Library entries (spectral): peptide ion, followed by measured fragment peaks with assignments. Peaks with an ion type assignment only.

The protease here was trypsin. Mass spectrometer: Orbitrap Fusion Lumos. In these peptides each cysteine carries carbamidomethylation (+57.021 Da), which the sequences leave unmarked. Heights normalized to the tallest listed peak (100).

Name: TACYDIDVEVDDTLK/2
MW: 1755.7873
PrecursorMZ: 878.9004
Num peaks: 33
129.102 10 y1-H2O
133.043 100 imm(C(cam))
136.076 12 imm(Y)
145.097 29 a2
147.112 14 y1
173.092 22 b2
187.107 7 internal DV-CO
201.123 6 internal DI-CO
215.102 8 internal DV
229.118 7 internal DI
232.074 8 internal AC
260.196 8 y2
296.105 56 internal CY-CO
324.100 16 internal CY
332.107 10 internal DDT
333.122 35 b3
344.145 23 internal DID
361.242 21 y3
439.127 71 internal CYD
443.212 12 internal DIDV
476.269 25 y4
507.208 6 internal YDID
510.164 6 internal ACYD
591.298 31 y5
611.210 7 b5
690.367 31 y6
801.398 6 y7-H2O
819.405 43 y7
918.478 31 y8
1033.501 74 y9
1146.586 32 y10
1261.614 48 y11
1424.668 21 y12
How sure: confident, 99%